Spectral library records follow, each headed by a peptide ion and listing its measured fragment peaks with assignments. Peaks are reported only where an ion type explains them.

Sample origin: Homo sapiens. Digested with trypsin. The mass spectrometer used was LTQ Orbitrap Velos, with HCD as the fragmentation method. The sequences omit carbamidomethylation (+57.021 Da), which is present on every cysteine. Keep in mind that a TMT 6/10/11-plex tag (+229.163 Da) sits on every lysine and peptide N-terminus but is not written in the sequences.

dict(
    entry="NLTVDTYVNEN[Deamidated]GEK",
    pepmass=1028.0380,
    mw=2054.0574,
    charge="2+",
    peaks=[
    (230.170, 100, "cleaved tag"),
    (562.340, 94, "y3"),
    (344.213, 72, "b1"),
    (558.345, 47, "b3"),
    (772.440, 45, "b5"),
    (457.297, 40, "b2"),
    (376.276, 30, "y1"),
    (429.302, 25, "a2"),
    (677.367, 23, "y4"),
    (316.218, 20, "a1"),
    (873.487, 17, "b6"),
    (657.413, 12, "b4"),
    (920.451, 12, "y6"),
    (1036.549, 10, "b7"),
    (530.350, 9, "a3"),
    (1008.556, 8, "a7"),
    (855.478, 8, "b6-H2O"),
    (540.335, 8, "b3-H2O"),
    (505.318, 8, "y2"),
    (136.076, 8, "imm(Y)"),
    (1019.517, 6, "y7"),
    (1018.540, 6, "b7-H2O"),
    (806.407, 5, "y5"),
    (845.494, 5, "a6"),
    (629.419, 5, "a4"),
    (1135.618, 5, "b8"),
    (660.341, 4, "y4-NH3"),
    (1182.583, 4, "y8"),
    (201.123, 4, "internal-TV"),
    (380.145, 3, "internal-DTY"),
    (362.134, 3, "internal-DTY-H2O"),
    (1283.627, 3, "y9"),
    (541.318, 3, "b3-NH3")
]
)
Reliability: 0.99

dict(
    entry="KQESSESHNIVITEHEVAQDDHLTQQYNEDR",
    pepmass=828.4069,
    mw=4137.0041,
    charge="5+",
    peaks=[
    (110.071, 100, "imm(H)"),
    (495.929, 86, "b9+++"),
    (617.838, 77, "b7++"),
    (743.388, 39, "b9++"),
    (1053.460, 37, "y8"),
    (574.322, 32, "b6++"),
    (686.367, 28, "b8++"),
    (457.914, 22, "b8+++"),
    (175.119, 21, "y1"),
    (608.832, 17, "b7-H2O++"),
    (533.623, 17, "b10+++"),
    (1166.543, 15, "y9"),
    (799.930, 15, "b10++"),
    (267.109, 14, "internal-EH"),
    (952.412, 13, "y7"),
    (696.295, 12, "y5"),
    (824.353, 12, "y6"),
    (1303.601, 11, "y10"),
    (849.464, 10, "b11++"),
    (290.146, 9, "y2"),
    (497.199, 9, "internal-TEHE"),
    (566.646, 8, "b11+++"),
    (368.156, 7, "internal-TEH"),
    (769.737, 7, "b16+++"),
    (230.170, 7, "cleaved tag"),
    (533.231, 6, "y4"),
    (1234.667, 6, "b7"),
    (366.177, 6, "internal-HEV"),
    (396.151, 5, "internal-EHE"),
    (225.098, 5, "internal-SH"),
    (935.384, 5, "y7-NH3"),
    (249.098, 5, "internal-EH-H2O"),
    (239.114, 5, "internal-EH-CO"),
    (509.800, 5, "b5++"),
    (253.093, 5, "internal-DH"),
    (677.362, 5, "b8-H2O++"),
    (1418.629, 4, "y11"),
    (1732.752, 4, "y14"),
    (348.166, 4, "internal-HEV-H2O"),
    (422.768, 4, "b3++"),
    (807.325, 4, "y6-NH3"),
    (1147.635, 4, "b6"),
    (1533.655, 3, "y12")
]
)
Reliability: 0.99

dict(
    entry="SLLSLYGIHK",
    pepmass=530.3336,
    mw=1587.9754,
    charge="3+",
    peaks=[
    (110.071, 100, "imm(H)"),
    (630.402, 95, "b4"),
    (376.276, 83, "y1"),
    (230.170, 82, "cleaved tag"),
    (136.076, 81, "imm(Y)"),
    (513.335, 74, "y2"),
    (430.287, 61, "b2"),
    (543.370, 61, "b3"),
    (257.171, 56, "y2++"),
    (612.392, 38, "b4-H2O"),
    (743.486, 31, "b5"),
    (317.202, 30, "b1"),
    (683.441, 15, "y4"),
    (725.476, 15, "b5-H2O"),
    (715.491, 14, "a5"),
    (402.292, 14, "a2"),
    (963.570, 13, "b7"),
    (602.408, 11, "a4"),
    (906.550, 9, "b6"),
    (515.375, 8, "a3"),
    (201.123, 5, "internal-LS"),
    (289.208, 4, "a1"),
    (173.128, 4, "internal-LS-CO"),
    (878.557, 3, "a6"),
    (626.418, 3, "y3"),
    (359.249, 3, "y1-NH3")
]
)
Reliability: 0.99

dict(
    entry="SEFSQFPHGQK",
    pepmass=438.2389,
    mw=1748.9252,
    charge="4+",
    peaks=[
    (120.081, 100, "imm(F)"),
    (446.245, 75, "b2"),
    (561.356, 62, "y3"),
    (110.071, 51, "imm(H)"),
    (230.170, 39, "cleaved tag"),
    (349.711, 36, "y4++"),
    (418.250, 36, "a2"),
    (317.202, 32, "b1"),
    (376.276, 25, "y1"),
    (235.119, 19, "internal-PH"),
    (698.415, 15, "y4"),
    (593.313, 15, "b3"),
    (504.334, 12, "y2"),
    (207.124, 12, "internal-PH-CO"),
    (565.318, 12, "a3"),
    (398.237, 10, "y5++"),
    (289.207, 10, "a1"),
    (216.098, 10, "internal-SQ"),
    (795.467, 8, "y5"),
    (101.071, 7, "imm(Q)"),
    (195.088, 5, "internal-HG"),
    (662.335, 5, "b4-H2O"),
    (527.287, 4, "y7-NH3++"),
    (544.330, 4, "y3-NH3"),
    (680.345, 4, "b4"),
    (428.234, 4, "b2-H2O"),
    (102.055, 3, "imm(E)"),
    (652.351, 3, "a4"),
    (487.308, 2, "y2-NH3")
]
)
Reliability: 0.99